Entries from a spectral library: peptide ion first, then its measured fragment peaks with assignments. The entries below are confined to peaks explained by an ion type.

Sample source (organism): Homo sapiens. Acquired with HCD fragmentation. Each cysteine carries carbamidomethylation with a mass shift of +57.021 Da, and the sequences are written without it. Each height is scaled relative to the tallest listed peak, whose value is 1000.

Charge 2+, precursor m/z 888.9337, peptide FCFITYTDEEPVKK
129.103|521 y1-H2O+
130.087|81 y1-NH3+
136.076|452 imm. Y
147.113|215 y1+
275.207|215 y2+
308.107|605 b2+
325.224|211 internal PVK
427.181|273 a3+
455.174|278 b3+
471.330|674 y4+
729.417|176 y6+
844.440|72 y7+
927.461|106 y8-H2O+
945.498|383 y8+
1108.563|382 y9+
1209.603|1000 y10+
1322.700|241 y11+
Confidence: secure, 99%

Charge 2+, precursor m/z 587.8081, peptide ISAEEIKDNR
131.081|32 internal SA-CO
159.076|107 internal SA
173.092|40 internal AE-CO
173.128|182 a2+
175.118|173 y1+
183.112|151 b2-H2O+
201.087|53 internal AE
201.122|162 b2+
244.163|43 a3+
254.149|169 b3-H2O+
259.092|46 internal EE
272.133|64 y2-NH3+
288.117|57 internal SAE
289.161|1000 y2+
330.127|127 internal AEE
378.703|41 y6-H2O++
404.186|166 y3+
443.221|62 y7-H2O++
452.228|151 y7++
487.749|223 y8++
522.755|40 y9-NH3++
530.243|62 b5+
531.264|511 y9++
532.280|403 y4+
578.805|48 precursor-H2O++
579.292|53 precursor-NH3++
645.367|326 y5+
756.399|47 y6-H2O+
774.407|374 y6+
886.442|156 b8+
903.455|229 y7+
974.491|401 y8+
1061.526|288 y9+
Confidence: secure, 99%

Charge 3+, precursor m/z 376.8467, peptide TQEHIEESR
101.072|290 imm. Q
102.056|169 imm. E
110.072|1000 imm. H
158.093|141 y1-NH3+
175.119|314 y1+
212.104|127 b2-H2O+
223.156|125 internal HI-CO
230.114|140 b2+
240.098|56 b4-NH3++
245.125|129 y2-NH3+
249.098|407 internal EH-H2O
251.151|49 internal HI
262.152|711 y2+
267.109|304 internal EH
385.693|420 y6++
391.193|329 y3+
441.209|161 y7-H2O++
450.213|117 y7++
502.226|181 y4-H2O+
505.242|210 y8-H2O++
505.732|688 y8-NH3++
520.237|934 y4+
633.320|819 y5+
770.384|131 y6+
Confidence: secure, 99%